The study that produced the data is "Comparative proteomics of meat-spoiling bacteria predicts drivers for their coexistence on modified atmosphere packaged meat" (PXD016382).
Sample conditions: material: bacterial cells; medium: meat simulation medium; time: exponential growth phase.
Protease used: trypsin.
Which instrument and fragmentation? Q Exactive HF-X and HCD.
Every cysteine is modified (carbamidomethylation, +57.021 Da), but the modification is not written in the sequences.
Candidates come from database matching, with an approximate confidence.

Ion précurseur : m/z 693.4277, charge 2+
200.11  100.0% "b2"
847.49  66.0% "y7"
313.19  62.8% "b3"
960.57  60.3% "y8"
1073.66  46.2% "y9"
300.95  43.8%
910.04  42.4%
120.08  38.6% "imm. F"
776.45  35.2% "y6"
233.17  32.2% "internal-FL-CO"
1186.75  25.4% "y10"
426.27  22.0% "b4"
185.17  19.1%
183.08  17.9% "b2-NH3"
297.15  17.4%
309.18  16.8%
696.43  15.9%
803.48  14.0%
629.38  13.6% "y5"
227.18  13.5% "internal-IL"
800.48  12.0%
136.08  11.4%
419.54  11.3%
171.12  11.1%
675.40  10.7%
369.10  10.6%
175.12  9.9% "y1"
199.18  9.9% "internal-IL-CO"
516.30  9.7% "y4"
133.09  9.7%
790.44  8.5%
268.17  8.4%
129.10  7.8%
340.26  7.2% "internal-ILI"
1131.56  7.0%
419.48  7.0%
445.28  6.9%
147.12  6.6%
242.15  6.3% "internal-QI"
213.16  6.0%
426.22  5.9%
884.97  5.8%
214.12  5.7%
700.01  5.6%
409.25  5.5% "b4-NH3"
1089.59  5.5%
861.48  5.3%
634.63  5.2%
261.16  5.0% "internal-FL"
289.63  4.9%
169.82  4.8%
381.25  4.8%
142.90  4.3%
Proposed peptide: AQILIAFLNNLR (99%)
Modified residues: none; Elemental formula: C64H108N18O16; Error: +15.7 ppm; Cleavages seen: 8 of 11; Protein: Transcriptional regulator CtsR (RAK27_12120, A0AAW9JRM4); Neutral mass: 1384.841 Da; Stretches of unproven order: A1-Q2, N9-L11